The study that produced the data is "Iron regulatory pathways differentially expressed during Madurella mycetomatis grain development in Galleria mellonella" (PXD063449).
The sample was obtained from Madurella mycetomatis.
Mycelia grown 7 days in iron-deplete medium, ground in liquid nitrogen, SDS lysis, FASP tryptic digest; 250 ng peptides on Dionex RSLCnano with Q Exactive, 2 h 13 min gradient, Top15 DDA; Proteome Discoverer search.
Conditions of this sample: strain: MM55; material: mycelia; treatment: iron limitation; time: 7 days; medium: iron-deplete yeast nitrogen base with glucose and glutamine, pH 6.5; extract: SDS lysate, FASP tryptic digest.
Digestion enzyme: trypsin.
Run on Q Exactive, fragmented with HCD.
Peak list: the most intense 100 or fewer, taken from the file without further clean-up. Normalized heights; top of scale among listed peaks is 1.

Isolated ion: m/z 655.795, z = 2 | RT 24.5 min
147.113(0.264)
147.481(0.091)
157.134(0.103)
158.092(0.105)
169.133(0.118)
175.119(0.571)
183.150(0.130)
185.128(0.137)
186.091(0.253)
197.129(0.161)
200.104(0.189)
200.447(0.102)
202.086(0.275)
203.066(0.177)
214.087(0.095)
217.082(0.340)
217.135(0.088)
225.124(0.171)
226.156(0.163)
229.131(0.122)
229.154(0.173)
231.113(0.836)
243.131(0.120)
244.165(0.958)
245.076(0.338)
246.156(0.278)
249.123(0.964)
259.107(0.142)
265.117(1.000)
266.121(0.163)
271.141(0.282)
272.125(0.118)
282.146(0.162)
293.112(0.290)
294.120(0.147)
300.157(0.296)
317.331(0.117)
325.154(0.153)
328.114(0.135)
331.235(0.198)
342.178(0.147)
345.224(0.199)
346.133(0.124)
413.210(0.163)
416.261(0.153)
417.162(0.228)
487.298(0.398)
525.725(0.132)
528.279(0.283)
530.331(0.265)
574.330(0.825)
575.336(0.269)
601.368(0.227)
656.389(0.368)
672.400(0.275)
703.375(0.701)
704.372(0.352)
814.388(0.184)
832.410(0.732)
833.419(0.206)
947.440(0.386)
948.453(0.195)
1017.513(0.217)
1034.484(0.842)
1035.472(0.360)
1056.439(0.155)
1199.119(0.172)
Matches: {"EFSDEESAAVAR": 0.99}
Modified residues: none
Molecular formula: C54H83N15O23
Calculated monoisotopic mass: 1309.5786 Da
Intensity explained: 37%
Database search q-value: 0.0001
Observed mass: 1309.575 Da
Order taken from the database: E1-F2
Fragment annotation: 158.09 -> y1-NH3 | 175.12 -> y1 | 229.13 -> y2-NH3 | 246.16 -> y2 | 249.12 -> a2 | 259.11 -> b2-H2O | 345.22 -> y3 | 416.26 -> y4 | 417.16 -> int. EESA | 487.30 -> y5 | 574.33 -> y6 | 575.34 -> y6 isotope | 703.38 -> y7 | 832.41 -> y8 | 833.42 -> y8 isotope | 947.44 -> y9 | 1034.48 -> y10